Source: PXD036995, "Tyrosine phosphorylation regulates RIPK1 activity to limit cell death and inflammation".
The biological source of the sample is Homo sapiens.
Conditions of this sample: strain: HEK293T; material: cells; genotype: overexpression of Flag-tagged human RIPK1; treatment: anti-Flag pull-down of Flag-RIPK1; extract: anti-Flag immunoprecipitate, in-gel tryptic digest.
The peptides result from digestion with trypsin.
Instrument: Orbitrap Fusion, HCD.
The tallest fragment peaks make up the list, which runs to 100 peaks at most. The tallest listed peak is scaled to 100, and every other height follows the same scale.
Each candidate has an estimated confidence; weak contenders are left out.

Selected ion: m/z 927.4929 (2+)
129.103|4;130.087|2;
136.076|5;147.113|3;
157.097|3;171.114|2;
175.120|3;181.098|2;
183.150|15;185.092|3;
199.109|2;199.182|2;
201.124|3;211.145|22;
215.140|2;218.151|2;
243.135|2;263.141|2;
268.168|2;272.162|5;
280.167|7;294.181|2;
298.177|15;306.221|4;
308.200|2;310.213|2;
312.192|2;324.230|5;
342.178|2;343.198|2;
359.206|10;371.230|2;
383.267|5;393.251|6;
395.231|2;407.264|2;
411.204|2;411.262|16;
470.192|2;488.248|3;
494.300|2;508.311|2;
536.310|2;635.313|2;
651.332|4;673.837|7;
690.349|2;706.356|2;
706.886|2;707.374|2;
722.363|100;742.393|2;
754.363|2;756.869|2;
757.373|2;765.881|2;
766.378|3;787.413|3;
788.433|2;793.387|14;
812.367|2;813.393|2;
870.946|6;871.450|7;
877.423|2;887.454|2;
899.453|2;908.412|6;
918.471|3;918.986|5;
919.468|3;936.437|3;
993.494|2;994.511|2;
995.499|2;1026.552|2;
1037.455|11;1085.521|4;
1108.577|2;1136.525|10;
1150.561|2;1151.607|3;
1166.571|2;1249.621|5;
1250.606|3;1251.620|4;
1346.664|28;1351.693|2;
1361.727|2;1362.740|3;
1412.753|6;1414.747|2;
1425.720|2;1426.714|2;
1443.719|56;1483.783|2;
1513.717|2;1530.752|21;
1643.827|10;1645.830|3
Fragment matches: SP-CO internal at 157.097 | y1 at 175.120 | a2 at 183.150 | SP internal at 185.092 | LS internal at 201.124 | b2 at 211.145 | PLS-H2O internal at 280.167 | PLS internal at 298.177 | b3-H2O at 306.221 | PPL internal at 308.200 | PLV internal at 310.213 | b3 at 324.230 | y3-NH3 at 342.178 | y3 at 359.206 | a4 at 383.267 | b4-H2O at 393.251 | PLSP internal at 395.231 | PPLV internal at 407.264 | b4 at 411.262 | y4 at 488.248 | b5 at 508.311 | PPLVE internal at 536.310 | y5 at 635.313 | y12²⁺ at 673.837 | y6 at 706.356 | y13²⁺ at 722.363 | y14-H2O²⁺ at 756.869 | y14-NH3²⁺ at 757.373 | y14²⁺ at 765.881 | y14²⁺ 13C at 766.378 | y7 at 793.387 | y16²⁺ at 870.946 | y16²⁺ 13C at 871.450 | y8 at 908.412 | precursor-NH3²⁺ at 918.986 | y9 at 1037.455 | y10 at 1136.525 | y11 at 1249.621 | y12 at 1346.664 | y13-H2O at 1425.720 | y13-H2O 13C at 1426.714 | y13 at 1443.719 | y14-NH3 at 1513.717 | y14 at 1530.752 | y15 at 1643.827
First choice: LPLSPPLVEDSAFEPSR
Probability: 99%
Chemical formula: C84H132N20O27
Mass error: +7.6 ppm
Cleavages seen: 15 of 16
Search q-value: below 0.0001
Source protein: Molybdopterin synthase catalytic subunit (MOCS2, O96007)
Protein positions: 17-33
Measured neutral mass: 1852.971 Da
Residues the ladder does not order: P15-S16